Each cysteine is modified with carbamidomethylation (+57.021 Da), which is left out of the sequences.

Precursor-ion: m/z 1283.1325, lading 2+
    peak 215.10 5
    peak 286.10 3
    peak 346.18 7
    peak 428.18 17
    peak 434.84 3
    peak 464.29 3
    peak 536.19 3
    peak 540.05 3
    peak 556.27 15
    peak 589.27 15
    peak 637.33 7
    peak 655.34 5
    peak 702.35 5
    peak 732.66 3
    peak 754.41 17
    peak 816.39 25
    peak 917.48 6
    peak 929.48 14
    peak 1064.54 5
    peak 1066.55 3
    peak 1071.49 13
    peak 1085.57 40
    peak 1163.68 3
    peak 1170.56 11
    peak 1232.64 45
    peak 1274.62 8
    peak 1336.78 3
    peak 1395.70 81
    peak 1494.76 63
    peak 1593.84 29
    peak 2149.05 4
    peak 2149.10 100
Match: [Acetyl]-ATSDPTGGDKVVYFGVININENGR
How sure: 0.99
Modified residues: acetylation on the N-terminus; Monoisotopic mass: 2564.2507 Da; Mass error: -0.1 ppm; Protein's organism: Nitrososphaera viennensis; Order taken from the database: A1-T2, S3-D4, P5-K10, G15-V16, N20-E21, N22-R24
Marked peaks:
346.18,y3
589.27,y5
702.35,y6
816.39,y7
929.48,y8
1085.57,y10
1232.64,y11
1395.70,y12
1494.76,y13
1593.84,y14
2149.10,y20
215.10,b2
1071.49,b11
1170.56,b12
1066.55,y20-NH3 2+
1274.62,parent-NH3 2+
428.18,int(PTGGD)
556.27,int(PTGGDK)

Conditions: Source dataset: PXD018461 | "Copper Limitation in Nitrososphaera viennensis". organism=Nitrososphaera viennensis EN76. Conditions of this sample: strain: EN76; material: cells; treatment: copper limitation (TETA chelator); time: 13 days; extract: TRIzol protein extract. Protease: trypsin. Note that the instrument was Q Exactive Plus. Peaks come from MaxQuant's processed lists, in which most multiply charged fragments are given as 1+.